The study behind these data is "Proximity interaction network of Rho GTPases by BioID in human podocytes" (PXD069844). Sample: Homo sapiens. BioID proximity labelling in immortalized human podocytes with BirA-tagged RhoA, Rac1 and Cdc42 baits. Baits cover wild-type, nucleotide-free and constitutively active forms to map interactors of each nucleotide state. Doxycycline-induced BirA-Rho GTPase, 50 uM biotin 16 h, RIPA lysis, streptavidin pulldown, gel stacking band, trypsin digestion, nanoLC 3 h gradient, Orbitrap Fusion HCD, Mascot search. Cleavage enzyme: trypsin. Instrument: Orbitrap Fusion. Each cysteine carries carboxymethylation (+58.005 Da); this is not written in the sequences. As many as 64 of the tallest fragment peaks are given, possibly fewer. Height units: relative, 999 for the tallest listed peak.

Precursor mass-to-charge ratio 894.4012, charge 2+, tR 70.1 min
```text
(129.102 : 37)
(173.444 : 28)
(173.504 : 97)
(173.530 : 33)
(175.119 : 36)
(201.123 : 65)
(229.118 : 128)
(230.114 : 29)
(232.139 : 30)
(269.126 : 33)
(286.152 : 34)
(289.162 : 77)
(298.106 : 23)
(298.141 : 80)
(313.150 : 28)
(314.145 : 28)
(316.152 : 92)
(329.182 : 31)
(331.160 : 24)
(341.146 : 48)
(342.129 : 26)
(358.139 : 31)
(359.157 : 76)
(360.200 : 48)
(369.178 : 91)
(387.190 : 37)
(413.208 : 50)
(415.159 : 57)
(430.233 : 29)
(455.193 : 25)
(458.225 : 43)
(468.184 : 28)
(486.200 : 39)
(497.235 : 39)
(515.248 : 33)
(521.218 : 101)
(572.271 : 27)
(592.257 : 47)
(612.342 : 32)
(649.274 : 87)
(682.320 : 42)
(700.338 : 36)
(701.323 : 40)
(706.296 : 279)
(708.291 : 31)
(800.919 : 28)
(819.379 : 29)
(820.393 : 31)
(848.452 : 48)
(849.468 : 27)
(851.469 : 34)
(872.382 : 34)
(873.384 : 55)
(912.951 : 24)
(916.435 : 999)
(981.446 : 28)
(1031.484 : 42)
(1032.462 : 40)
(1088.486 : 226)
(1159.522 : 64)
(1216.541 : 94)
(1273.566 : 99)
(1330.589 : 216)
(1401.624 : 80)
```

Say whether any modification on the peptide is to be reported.
No, none to report.

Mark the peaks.
y10 (916.44); y8 (706.30); y12 (1088.49); y16 (1330.59); b2 (229.12); y5 (521.22); y15 (1273.57); y14 (1216.54); b3 (316.15); b4-H2O (369.18); y7 (649.27); b3-H2O (298.14); y17 (1401.62); y3 (289.16); ESAA internal (359.16); a2 (201.12); y13 (1159.52); AGDP internal (341.15); y4 (360.20); y6 (592.26); b5 (458.23); b9-H2O (682.32); y17 2+ (701.32); b6-H2O (497.24); b4 (387.19); y1 (175.12); b9 (700.34); b11 (872.38); b6 (515.25); y2 (232.14); SAA internal (230.11); y9 (819.38); a5 (430.23); b7 (572.27)

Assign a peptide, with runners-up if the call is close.
VESAAGGGAGDPLGGACAGGR, 99%